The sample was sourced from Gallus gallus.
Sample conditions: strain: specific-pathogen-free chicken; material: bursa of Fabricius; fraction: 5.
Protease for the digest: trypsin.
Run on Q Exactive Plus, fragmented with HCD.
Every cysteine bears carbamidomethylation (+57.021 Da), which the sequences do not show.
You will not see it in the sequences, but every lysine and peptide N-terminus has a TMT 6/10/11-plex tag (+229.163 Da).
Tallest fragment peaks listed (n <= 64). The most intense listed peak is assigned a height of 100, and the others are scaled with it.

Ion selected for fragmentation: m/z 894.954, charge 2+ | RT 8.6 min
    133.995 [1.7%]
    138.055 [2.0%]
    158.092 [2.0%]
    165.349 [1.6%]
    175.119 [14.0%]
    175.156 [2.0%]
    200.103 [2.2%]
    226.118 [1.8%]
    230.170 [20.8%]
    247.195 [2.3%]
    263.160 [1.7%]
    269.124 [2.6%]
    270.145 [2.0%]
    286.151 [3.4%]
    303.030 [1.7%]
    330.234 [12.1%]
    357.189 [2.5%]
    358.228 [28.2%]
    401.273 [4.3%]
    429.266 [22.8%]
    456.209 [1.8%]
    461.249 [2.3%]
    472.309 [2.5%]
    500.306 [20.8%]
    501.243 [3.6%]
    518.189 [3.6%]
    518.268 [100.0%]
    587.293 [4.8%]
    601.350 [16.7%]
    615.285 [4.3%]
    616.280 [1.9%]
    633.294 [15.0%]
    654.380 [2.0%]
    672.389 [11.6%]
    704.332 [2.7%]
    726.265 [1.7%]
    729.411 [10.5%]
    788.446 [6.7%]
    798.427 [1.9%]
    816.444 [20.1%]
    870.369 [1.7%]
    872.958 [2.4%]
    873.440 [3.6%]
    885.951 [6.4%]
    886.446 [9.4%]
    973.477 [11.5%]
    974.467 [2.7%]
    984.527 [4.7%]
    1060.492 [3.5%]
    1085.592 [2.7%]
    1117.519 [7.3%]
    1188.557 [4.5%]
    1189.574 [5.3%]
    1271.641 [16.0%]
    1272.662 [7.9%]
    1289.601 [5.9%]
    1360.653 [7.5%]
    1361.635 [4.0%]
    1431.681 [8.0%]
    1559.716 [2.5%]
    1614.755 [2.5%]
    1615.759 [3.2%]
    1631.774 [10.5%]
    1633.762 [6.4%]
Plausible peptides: {"QAATAGSPATAN[Deamidated]GSAQR": "99%"}
Mods: deamidation on N12 | Molecular formula: C69[13C]4H122N23[15N]O28 | Share of listed intensity explained: 84% | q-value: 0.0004 | Measured neutral mass: 1787.893 Da | Residues the ladder does not order: P8-A9, S14-Q16
Assigned peaks:
y1-NH3 158.092
y1 175.119
internal-AQ 200.103
whole tag 230.170
internal-PAT 270.145
y2-NH3 286.151
a1 330.234
y3-NH3 357.189
b1 358.228
a2 401.273
b2 429.266
internal-PATAN[Deamidated] 456.209
y4 461.249
a3 472.309
b3 500.306
y5-NH3 501.243
y5 518.268
b4 601.350
y6-H2O 615.285
y6 633.294
b5-H2O 654.380
b5 672.389
y7 704.332
b6 729.411
a7 788.446
b7-H2O 798.427
b7 816.444
precursor-H2O 2+ 885.951
precursor-NH3 2+ 886.446
y10 973.477
b9 984.527
y11 1060.492
b10 1085.592
y12 1117.519
y13 1188.557
b12 1271.641
y14 1289.601
y15 1360.653
y16 1431.681